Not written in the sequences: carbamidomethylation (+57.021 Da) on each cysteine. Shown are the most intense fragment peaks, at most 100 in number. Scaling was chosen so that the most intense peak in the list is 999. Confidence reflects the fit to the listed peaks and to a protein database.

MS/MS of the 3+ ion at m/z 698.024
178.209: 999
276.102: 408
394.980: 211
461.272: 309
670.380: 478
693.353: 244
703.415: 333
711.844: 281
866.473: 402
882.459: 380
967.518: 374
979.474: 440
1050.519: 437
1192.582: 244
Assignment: KALELDPDNETYK[GG]SNLK [90%]
PTMs: a diglycine remnant of ubiquitin on K13 | Formula: C90H146N24O33 | Share of listed intensity explained: 59% | Backbone bonds with an ion: 6 of 16 | Precursor neutral mass: 2091.050 Da
Assignments: 461.272 -> y4, 670.380 -> b6, 703.415 -> y5, 711.844 -> y11^2+, 866.473 -> y6, 882.459 -> b8, 967.518 -> y7, 979.474 -> b9-17, 1192.582 -> y9-18

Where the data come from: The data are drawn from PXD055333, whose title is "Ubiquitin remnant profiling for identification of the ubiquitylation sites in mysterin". The sample material stems from Homo sapiens. Experimental condition: strain: HEK293T; material: cells; genotype: mysterin RING finger mutant (H4014N) overexpression; extract: K-ε-GG ubiquitin remnant peptide enrichment. enzyme=trypsin. Run on Orbitrap Fusion Lumos, fragmented with HCD.